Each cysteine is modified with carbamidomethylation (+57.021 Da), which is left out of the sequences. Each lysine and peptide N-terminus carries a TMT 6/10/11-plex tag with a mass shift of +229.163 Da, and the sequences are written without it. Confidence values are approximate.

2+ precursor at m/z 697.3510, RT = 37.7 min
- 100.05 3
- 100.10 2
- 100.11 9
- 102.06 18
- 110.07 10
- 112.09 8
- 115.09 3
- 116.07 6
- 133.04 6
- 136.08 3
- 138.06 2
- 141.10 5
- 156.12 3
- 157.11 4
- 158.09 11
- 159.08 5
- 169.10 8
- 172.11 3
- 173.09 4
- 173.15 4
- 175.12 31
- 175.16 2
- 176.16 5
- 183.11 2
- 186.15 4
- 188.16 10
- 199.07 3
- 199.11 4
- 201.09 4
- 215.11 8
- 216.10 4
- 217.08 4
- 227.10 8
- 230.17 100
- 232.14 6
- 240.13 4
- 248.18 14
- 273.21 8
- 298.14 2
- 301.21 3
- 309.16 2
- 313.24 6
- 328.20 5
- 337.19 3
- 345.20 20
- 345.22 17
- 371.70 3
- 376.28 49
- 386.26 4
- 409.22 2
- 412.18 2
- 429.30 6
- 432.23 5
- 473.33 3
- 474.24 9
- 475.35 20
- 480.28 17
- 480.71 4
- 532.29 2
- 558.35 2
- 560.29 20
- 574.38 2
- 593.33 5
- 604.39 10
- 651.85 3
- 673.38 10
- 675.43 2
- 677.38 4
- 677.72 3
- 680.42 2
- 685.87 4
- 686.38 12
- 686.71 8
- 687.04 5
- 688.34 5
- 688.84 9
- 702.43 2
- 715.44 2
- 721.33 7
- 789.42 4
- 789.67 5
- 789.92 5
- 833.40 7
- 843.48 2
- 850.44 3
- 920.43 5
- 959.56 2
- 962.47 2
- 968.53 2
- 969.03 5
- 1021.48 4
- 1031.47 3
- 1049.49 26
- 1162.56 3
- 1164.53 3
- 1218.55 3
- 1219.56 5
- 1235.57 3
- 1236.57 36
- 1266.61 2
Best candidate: DSQICSEIGR (0.99)
Mods: only the fixed ones | Chemical formula: C53[13C]4H97N16[15N]O21S | Theoretical neutral mass: 1392.6870 Da | Precursor mass error: +0.3 ppm | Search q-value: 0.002 | Source protein: Glutathione hydrolase (ggt5b, I3K8I4) | Protein positions: 49-58 | Taxon: Oreochromis niloticus | Termini: one end was not made by the enzyme
Ions assigned:
whole tag 230.17
y1+ 175.12
b3+ 560.29
b1+ 345.20
immonium E 102.06
y3+ 345.22
y1-NH3+ 158.09
b4+ 673.38
p-NH3++ 688.84
y2-NH3+ 215.11
immonium R-NH3 112.09
b5+ 833.40
y6+ 721.33
y2+ 232.14
immonium C(cam) 133.04
b2+ 432.23
b6+ 920.43
p-H2O++ 688.34
y3-NH3+ 328.20
y1-H2O+ 157.11
b7-H2O+ 1031.47
b8+ 1162.56
a3+ 532.29
y8+ 962.47

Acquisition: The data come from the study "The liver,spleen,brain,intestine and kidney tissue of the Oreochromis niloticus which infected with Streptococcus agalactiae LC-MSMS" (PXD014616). The sample derives from Oreochromis niloticus niloticus. The sample: fraction: 5. The digest was prepared with trypsin. Acquisition: HCD on Q Exactive.